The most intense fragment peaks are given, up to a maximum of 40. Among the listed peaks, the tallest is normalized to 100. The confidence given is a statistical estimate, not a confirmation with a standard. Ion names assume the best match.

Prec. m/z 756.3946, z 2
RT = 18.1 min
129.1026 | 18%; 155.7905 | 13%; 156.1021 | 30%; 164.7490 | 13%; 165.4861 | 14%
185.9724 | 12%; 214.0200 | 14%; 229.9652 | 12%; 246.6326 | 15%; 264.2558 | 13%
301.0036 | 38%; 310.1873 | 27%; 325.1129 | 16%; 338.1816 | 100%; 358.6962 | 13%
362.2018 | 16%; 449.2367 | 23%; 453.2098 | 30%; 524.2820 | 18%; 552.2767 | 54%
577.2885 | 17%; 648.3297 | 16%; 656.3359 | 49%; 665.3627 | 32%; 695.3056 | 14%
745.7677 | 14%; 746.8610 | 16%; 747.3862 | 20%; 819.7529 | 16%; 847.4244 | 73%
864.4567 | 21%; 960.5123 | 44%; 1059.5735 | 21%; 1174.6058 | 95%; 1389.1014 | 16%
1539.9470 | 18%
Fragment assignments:
| m/z | ion |
|---|---|
| 362.20 | y4 |
| 449.24 | y5 |
| 577.29 | y6 |
| 648.33 | y7 |
| 847.42 | y9 |
| 960.51 | y10 |
| 1059.57 | y11 |
| 1174.61 | y12 |
| 656.34 | y13 2+ |
| 338.18 | b2 |
| 453.21 | b3 |
| 552.28 | b4 |
| 665.36 | b5 |
| 864.46 | b7 |
| 129.10 | y1-H2O |
| 310.19 | a2 |
| 524.28 | a4 |
| 747.39 | precursor-H2O 2+ |
Rank 1: K[Lactyl]HDVIAQAQSGTGK (confidence 90%)
Modified residues: lactylation on K1
Monoisotopic mass: 1510.7740 Da
Share of listed intensity explained: 69%
Bonds covered: 9 of 13
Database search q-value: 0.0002
Residues the ladder does not order: A6-Q7, G11-K14

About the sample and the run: Sample: Frankliniella sp. BIOUG14947-G11. Experimental condition: material: whole insect; extract: anti-lactyllysine immunoaffinity enrichment. enzyme=trypsin. How were the spectra acquired? On Q Exactive HF, using HCD.